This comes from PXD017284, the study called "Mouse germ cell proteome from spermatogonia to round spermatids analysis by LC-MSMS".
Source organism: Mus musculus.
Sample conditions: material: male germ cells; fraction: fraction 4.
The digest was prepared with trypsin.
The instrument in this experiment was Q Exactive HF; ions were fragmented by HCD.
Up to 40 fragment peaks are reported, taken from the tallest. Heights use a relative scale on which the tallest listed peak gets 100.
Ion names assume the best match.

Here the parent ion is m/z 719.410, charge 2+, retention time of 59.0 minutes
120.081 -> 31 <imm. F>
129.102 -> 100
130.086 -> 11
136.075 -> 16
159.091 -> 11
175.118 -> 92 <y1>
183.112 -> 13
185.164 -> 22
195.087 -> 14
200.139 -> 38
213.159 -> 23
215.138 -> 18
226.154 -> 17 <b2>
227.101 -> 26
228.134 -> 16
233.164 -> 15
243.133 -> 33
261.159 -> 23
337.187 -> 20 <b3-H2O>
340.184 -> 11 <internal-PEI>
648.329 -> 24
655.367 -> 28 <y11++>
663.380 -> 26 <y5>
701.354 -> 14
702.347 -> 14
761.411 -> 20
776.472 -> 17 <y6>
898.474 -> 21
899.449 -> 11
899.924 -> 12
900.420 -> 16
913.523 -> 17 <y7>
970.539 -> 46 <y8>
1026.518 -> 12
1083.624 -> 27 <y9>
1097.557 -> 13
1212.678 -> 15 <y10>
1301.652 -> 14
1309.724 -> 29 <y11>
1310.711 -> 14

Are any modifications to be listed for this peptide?
No reportable modification.

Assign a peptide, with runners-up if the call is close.
1. KPEIGHIFLLDR	near certain, 99%